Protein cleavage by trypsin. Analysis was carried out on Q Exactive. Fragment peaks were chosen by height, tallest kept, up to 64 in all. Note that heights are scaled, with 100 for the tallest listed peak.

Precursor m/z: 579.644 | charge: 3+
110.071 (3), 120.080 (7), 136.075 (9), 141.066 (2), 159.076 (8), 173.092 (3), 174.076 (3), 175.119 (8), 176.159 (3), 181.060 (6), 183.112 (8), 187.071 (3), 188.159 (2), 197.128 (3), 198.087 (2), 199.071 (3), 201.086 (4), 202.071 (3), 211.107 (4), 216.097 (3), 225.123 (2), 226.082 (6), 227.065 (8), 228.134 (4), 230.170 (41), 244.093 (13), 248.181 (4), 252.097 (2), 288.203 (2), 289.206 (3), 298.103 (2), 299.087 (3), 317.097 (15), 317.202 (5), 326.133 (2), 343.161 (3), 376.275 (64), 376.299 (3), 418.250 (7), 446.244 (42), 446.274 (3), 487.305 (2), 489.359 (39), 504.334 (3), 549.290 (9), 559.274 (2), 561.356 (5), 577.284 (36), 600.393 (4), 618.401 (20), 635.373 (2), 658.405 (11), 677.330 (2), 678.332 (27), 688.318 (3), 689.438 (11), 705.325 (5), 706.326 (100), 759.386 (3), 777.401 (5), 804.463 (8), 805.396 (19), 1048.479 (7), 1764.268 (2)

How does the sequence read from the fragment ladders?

The precursor appears at m/z 579.644 with charge 3+; its neutral mass is 1735.910 Da.

y series read C-terminus first; origin at water plus a proton (19.018):
y1 376.275: +357.257 = K(+229.16)
y2 489.359: +113.084 = L/I
y3 618.401: +129.042 = E
y4 689.438: +71.037 = A
y5 804.463: +115.025 = D
Beyond the last y ion, up to the whole peptide (MH+): 932.45 = an unassigned stretch

b ions, from the N-terminus, starting at a proton (1.007):
b1 317.202: +316.195 = S with the terminal +229.16
b2 446.244: +129.042 = E
b3 577.284: +131.040 = M
b4 706.326: +129.042 = E
b5 805.396: +99.070 = V
b7 1048.479: +243.083 = a gap that may be D + Q, or E + N, or G + W (this step gives no order)

Between the cleavages of b 805.396 and y 804.463, by the precursor mass: 128.07 = Q

The spectrum is assigned to [TMT6plex]-SEMEVQDAELK[TMT6plex], calculated mass 1735.907 Da. The steps do not tell L from I, so the letters chosen there are not shown by the ladders.

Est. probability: 0.99
Peak annotations: 376.275 is y1; 489.359 is y2; 618.401 is y3; 689.438 is y4; 804.463 is y5; 317.202 is b1; 446.244 is b2; 577.284 is b3; 706.326 is b4; 805.396 is b5; 1048.479 is b7; 600.393 is y3-H2O; 559.274 is b3-H2O; 688.318 is b4-H2O; 289.206 is a1; 418.250 is a2; 549.290 is a3; 678.332 is a4; 777.401 is a5; 159.076 is internal-DA-CO; 173.092 is internal-AE-CO; 187.071 is internal-DA; 201.086 is internal-AE; 216.097 is internal-QD-CO; 228.134 is internal-VQ; 244.093 is internal-QD; 343.161 is internal-VQD; 230.170 is tag ion